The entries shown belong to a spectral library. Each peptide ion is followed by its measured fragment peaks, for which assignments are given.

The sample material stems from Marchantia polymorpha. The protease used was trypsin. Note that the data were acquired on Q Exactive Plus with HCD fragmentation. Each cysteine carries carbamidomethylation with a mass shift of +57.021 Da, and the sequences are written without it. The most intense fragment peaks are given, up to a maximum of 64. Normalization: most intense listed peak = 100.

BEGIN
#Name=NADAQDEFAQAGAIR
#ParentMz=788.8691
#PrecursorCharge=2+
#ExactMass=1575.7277
#,Ion m/z,rel_int,assignment
1,136.075,3,
2,147.113,2,
3,157.134,2,
4,158.092,8,a2
5,169.061,2,b2-NH3
6,171.113,3,
7,175.105,2,
8,175.119,10,y1
9,185.092,7,
10,185.164,2,
11,186.087,16,b2
12,187.107,2,
13,203.103,5,
14,213.086,4,
15,242.150,2,int(GAI)
16,284.123,3,
17,284.198,2,
18,288.203,3,y2
19,296.161,3,
20,298.102,2,
21,298.175,7,
22,301.114,9,b3
23,301.173,2,
24,302.133,4,
25,316.187,5,
26,371.190,2,
27,372.151,4,b4
28,399.186,2,
29,415.256,2,
30,416.260,6,y4
31,487.296,6,y5
32,511.299,4,
33,513.312,4,
34,518.308,8,
35,589.313,6,
36,615.350,5,y6
37,619.353,3,
38,628.831,8,
39,637.839,100,
40,686.395,11,y7
41,720.401,5,
42,755.357,2,
43,821.448,10,
44,833.463,12,y8
45,842.441,2,
46,845.424,2,
47,892.492,7,
48,946.471,2,
49,962.504,7,y9
50,979.516,9,
51,1060.509,4,y10-NH3
52,1077.527,16,y10
53,1080.556,6,
54,1131.564,6,
55,1159.604,2,
56,1177.618,18,
57,1179.595,2,
58,1203.496,3,
59,1205.593,9,y11
60,1206.577,2,
61,1274.688,7,
62,1275.655,3,
63,1276.628,6,y12
64,1391.627,4,
END
Certainty: 99%

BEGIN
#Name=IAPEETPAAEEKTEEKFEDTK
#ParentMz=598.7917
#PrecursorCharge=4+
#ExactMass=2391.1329
#,Ion m/z,rel_int,assignment
1,102.055,13,imm(E)
2,120.081,11,imm(F)
3,129.102,47,y1-H2O
4,130.086,8,y1-NH3
5,136.075,13,
6,141.102,6,int(AP-CO)
7,147.113,17,y1
8,157.133,55,a2
9,169.097,8,int(AP)
10,185.128,39,b2
11,199.107,36,int(TP)
12,202.082,9,
13,207.113,6,
14,227.102,39,int(PE)
15,230.150,10,y2-H2O
16,231.096,7,int(ET)
17,240.133,9,int(PAA)
18,248.160,100,y2
19,259.091,7,int(EE)
20,263.628,15,
21,277.628,7,
22,283.140,6,
23,301.150,6,
24,356.144,22,int(PEE)
25,363.184,7,y3
26,422.729,6,
27,439.181,9,
28,448.722,6,y7(2+)
29,457.192,28,int(PEET)
30,492.232,7,y4
31,548.260,6,
32,548.503,6,
33,552.759,69,y19(4+)
34,553.010,79,y19(4+) M+1
35,584.615,21,y15(3+)
36,593.292,8,
37,618.292,6,y16(3+)
38,625.278,14,int(PEETPA)
39,627.811,7,y10(2+)
40,639.299,12,y5
41,648.287,8,
42,654.292,48,
43,692.330,12,y11(2+)
44,698.658,7,
45,721.330,6,
46,730.670,8,
47,736.677,30,y19(3+)
48,747.862,14,y12-H2O(2+)
49,752.840,12,
50,756.856,13,y12(2+)
51,767.391,6,y6
52,780.378,6,
53,792.371,21,y13(2+)
54,803.365,7,
55,827.894,10,y14(2+)
56,844.451,18,
57,867.896,10,y15-NH3(2+)
58,876.418,50,y15(2+)
59,926.938,11,y16(2+)
60,980.927,7,
61,991.464,15,y17(2+)
62,1023.505,6,
63,1055.988,11,y18(2+)
64,1126.527,9,y9
END
Certainty: 99%

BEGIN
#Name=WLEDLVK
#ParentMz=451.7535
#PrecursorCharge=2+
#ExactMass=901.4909
#,Ion m/z,rel_int,assignment
1,102.055,9,imm(E)
2,110.072,5,
3,120.081,61,
4,129.102,57,y1-H2O
5,130.065,18,
6,130.086,33,y1-NH3
7,132.080,33,
8,136.075,5,
9,143.118,7,
10,144.081,6,
11,147.113,57,y1
12,159.091,100,imm(W)
13,160.075,7,
14,170.060,82,
15,175.118,11,
16,183.113,18,
17,185.165,7,
18,187.086,11,
19,199.179,7,
20,200.143,14,
21,201.123,5,int(DL-CO)
22,227.153,6,
23,229.118,6,int(DL)
24,243.132,4,int(LE)
25,245.076,7,int(ED)
26,246.180,21,y2
27,249.124,5,
28,255.148,44,
29,260.196,9,
30,272.175,41,a2
31,283.143,17,
32,286.139,6,
33,320.125,6,
34,322.187,4,
35,324.192,4,
36,328.186,5,int(DLV)
37,346.703,6,
38,358.160,34,int(LED)
39,359.265,13,y3
40,407.265,5,
41,412.186,5,
42,429.241,7,
43,435.272,5,
44,443.240,43,precursor-NH3(2+)
45,457.227,8,int(EDLV)
46,468.639,7,
47,471.245,11,int(LEDL)
48,474.289,14,y4
49,499.214,4,
50,510.189,4,
51,510.691,7,
52,527.213,19,
53,546.682,5,
54,570.312,5,
55,579.312,38,
56,580.323,5,
57,585.323,24,y5-H2O
58,589.225,5,
59,603.333,60,y5
60,612.306,4,
61,640.296,8,
62,692.392,10,
63,716.416,73,y6
64,754.391,4,
END
Certainty: 99%

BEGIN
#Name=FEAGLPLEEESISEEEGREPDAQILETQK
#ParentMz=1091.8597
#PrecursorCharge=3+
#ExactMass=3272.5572
#,Ion m/z,rel_int,assignment
1,120.081,21,imm(F)
2,153.172,2,
3,153.186,6,
4,153.227,2,
5,153.241,6,
6,153.297,2,
7,183.148,4,int(LP-CO)
8,211.144,4,int(LP)
9,242.149,4,int(QI)
10,249.122,9,a2
11,258.108,4,int(EAG)
12,277.117,18,b2
13,317.186,2,
14,318.181,2,
15,325.186,4,
16,340.186,4,int(PLE)
17,343.196,4,
18,345.180,7,
19,348.155,8,b3
20,353.181,4,
21,360.154,2,
22,361.223,2,
23,371.191,6,int(EAGL)
24,376.218,6,y3
25,377.180,2,a4
26,389.216,3,
27,405.175,15,b4
28,416.216,2,
29,469.227,2,int(PLEE)
30,472.254,2,
31,473.238,5,
32,490.264,23,a5
33,500.248,2,b5-H2O
34,505.259,3,y4
35,518.260,11,b5
36,598.267,2,int(PLEEE)
37,618.344,4,y5
38,685.302,2,int(PLEEES)
39,731.428,2,y6
40,780.374,2,
41,913.433,2,
42,919.441,17,
43,930.521,6,y8
44,979.965,7,y17(2+)
45,1021.528,5,
46,1036.495,2,
47,1080.023,6,y19(2+)
48,1142.607,3,y10
49,1144.545,4,y20(2+)
50,1145.534,2,
51,1209.063,8,y21(2+)
52,1264.559,2,
53,1273.596,10,y22(2+)
54,1274.570,4,
55,1330.136,5,y23(2+)
56,1331.106,2,
57,1369.648,6,y24-H2O(2+)
58,1378.638,100,
59,1435.208,3,y25(2+)
60,1463.712,5,y26(2+)
61,1484.739,2,
62,1499.202,8,
63,1614.698,2,
64,1826.774,2,
END
Certainty: 99%

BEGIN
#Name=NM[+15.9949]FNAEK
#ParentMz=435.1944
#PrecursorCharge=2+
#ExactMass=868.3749
#,Ion m/z,rel_int,assignment
1,102.055,6,imm(E)
2,120.081,9,imm(F)
3,129.102,34,y1-H2O
4,130.086,26,y1-NH3
5,136.075,4,
6,139.049,4,
7,147.112,48,y1
8,153.066,8,
9,170.092,24,
10,175.118,11,
11,181.060,38,
12,182.066,5,
13,186.086,6,
14,198.087,17,b2-CH4SO
15,240.132,5,
16,241.095,5,
17,245.059,7,b2-NH3
18,258.144,13,y2-H2O
19,262.083,29,b2
20,262.116,9,
21,276.154,16,y2
22,283.105,5,
23,305.095,10,
24,306.158,9,
25,311.102,7,
26,315.128,3,int(NAE)
27,328.128,4,
28,333.155,8,int(FNA)
29,345.155,4,b3-CH4SO
30,346.173,13,y6-CH4SO(2+)
31,347.191,19,y3
32,356.649,9,
33,365.163,38,
34,369.657,4,y6-NH3(2+)
35,373.676,22,
36,375.099,4,
37,377.161,9,
38,378.170,6,y6(2+)
39,380.682,4,
40,386.168,100,
41,387.195,4,
42,388.645,4,
43,390.648,5,
44,394.681,40,
45,397.154,5,
46,400.163,4,
47,403.194,16,precursor-CH4SO(2+)
48,409.157,6,b3
49,413.687,4,
50,417.184,5,
51,418.168,19,
52,425.141,4,
53,426.715,5,
54,442.169,3,
55,444.208,9,y4-NH3
56,461.234,39,y4
57,496.175,4,
58,608.302,66,y5
59,618.283,4,
60,625.217,6,
61,691.339,7,y6-CH4SO
62,701.316,6,
63,755.336,8,y6
64,765.322,11,
END
Certainty: 99%

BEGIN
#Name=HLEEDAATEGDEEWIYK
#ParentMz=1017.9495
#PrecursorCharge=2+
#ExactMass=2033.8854
#,Ion m/z,rel_int,assignment
1,110.071,51,imm(H)
2,113.106,9,
3,113.161,9,
4,129.102,21,y1-H2O
5,130.065,6,
6,130.086,6,y1-NH3
7,136.075,8,imm(Y)
8,138.066,4,
9,147.113,24,y1
10,159.091,51,imm(W)
11,210.986,4,
12,223.155,62,a2
13,251.150,100,b2
14,259.092,4,int(EE)
15,292.163,5,y2-H2O
16,310.175,63,y2
17,362.181,21,b3-H2O
18,380.194,14,b3
19,413.127,4,
20,423.259,19,y3
21,509.231,13,b4
22,526.241,5,
23,575.773,7,
24,609.337,20,y4
25,624.259,22,b5
26,649.260,4,b12(2+)
27,677.286,4,b6-H2O
28,683.287,5,
29,695.300,19,b6
30,713.783,5,b13(2+)
31,738.363,12,
32,766.337,26,b7
33,767.329,7,
34,806.808,5,b14(2+)
35,807.317,6,b14(2+) M+1
36,849.367,5,b8-H2O
37,867.398,22,b8
38,996.411,13,b9
39,1008.946,26,precursor-H2O(2+)
40,1039.475,19,y8
41,1040.456,6,
42,1068.616,5,
43,1168.502,20,y9
44,1252.706,4,
45,1253.705,5,
46,1269.562,22,y10
47,1270.549,12,
48,1297.491,7,
49,1340.572,13,
50,1411.625,16,y12
51,1412.605,6,
52,1426.555,39,b13
53,1427.540,15,
54,1526.623,8,
55,1612.583,16,
56,1655.690,14,y14
57,1697.701,4,
58,1725.670,13,
59,1766.694,7,
60,1784.755,34,y15
61,1786.724,5,
62,1896.924,4,
63,1897.791,5,
64,1898.738,5,
END
Certainty: 99%